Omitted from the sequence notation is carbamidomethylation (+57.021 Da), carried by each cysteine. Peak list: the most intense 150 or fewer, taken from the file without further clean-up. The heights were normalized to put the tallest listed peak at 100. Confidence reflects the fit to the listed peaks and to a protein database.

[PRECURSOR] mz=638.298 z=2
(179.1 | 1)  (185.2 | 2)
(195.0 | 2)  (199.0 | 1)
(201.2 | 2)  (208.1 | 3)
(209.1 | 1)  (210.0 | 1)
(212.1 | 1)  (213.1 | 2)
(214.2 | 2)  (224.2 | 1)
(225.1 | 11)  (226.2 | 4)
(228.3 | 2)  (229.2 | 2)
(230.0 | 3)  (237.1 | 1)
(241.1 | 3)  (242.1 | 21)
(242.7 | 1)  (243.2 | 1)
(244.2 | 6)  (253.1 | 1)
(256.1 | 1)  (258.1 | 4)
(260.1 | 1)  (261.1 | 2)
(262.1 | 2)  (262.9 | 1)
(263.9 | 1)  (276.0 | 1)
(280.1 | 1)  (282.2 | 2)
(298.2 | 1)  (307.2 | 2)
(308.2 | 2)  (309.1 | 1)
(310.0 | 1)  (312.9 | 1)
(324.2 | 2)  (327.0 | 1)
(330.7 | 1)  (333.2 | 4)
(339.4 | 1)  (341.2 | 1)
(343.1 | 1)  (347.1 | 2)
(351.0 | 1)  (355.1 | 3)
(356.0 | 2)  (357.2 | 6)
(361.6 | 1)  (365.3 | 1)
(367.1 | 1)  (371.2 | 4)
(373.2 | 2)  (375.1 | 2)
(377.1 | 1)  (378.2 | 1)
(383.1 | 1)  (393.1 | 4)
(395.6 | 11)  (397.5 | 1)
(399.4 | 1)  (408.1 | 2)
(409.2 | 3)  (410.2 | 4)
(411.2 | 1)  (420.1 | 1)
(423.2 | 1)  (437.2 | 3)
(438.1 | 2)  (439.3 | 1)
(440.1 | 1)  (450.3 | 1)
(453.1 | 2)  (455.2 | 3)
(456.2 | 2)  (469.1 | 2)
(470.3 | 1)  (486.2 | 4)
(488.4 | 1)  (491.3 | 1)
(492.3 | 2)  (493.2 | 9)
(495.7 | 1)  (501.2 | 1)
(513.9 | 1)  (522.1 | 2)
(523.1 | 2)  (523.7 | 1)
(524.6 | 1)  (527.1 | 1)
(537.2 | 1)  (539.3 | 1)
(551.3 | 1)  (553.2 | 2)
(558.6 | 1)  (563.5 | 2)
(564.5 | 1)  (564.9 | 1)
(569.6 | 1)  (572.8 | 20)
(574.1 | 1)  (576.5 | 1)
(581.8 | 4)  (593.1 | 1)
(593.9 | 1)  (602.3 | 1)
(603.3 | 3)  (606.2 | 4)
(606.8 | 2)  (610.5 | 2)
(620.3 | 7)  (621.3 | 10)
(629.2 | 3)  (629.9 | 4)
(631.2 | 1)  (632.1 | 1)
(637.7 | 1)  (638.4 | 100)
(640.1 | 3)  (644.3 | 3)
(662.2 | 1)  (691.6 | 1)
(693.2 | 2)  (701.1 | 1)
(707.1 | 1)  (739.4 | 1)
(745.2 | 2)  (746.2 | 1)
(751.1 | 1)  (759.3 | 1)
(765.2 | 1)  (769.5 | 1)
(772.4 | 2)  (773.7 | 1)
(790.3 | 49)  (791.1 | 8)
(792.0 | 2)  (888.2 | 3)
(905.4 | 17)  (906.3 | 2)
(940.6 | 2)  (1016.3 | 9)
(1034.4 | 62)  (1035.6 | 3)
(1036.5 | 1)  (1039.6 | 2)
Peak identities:
333.2 y3 +GEK
493.2 y4 +C
790.3 y7 +PSL
395.6 y7^2
905.4 y8 +D
1034.4 y9 +E
242.1 b2 +IQ
371.2 b3 +E
486.2 b4 +D
258.1 y2-H2O
772.4 y7-H2O
1016.3 y9-H2O
572.8 y10-H2O^2
225.1 b2-NH3
469.1 b4-NH3
214.2 a2
906.3 y8 13C
1035.6 y9 13C
Sequence: IQEDPSLCGEK - high, 99%
Mods: only the fixed ones; Monoisotopic mass: 1274.5813 Da; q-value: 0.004; Precursor neutral mass: 1274.581 Da; Stretches of unproven order: I1-Q2, P5-L7, G9-K11

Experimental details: Sampled organism(s): Mus musculus. Sample details: material: oncogene-expressing (E1A, HRas G12V) mouse embryonic fibroblasts; genotype: Rnf144b knockdown (shRNA); medium: DMEM with 10% FBS. Protease: trypsin. Setup: Orbitrap Eclipse, HCD. Fragment masses are of low resolution, good to about 0.5 m/z.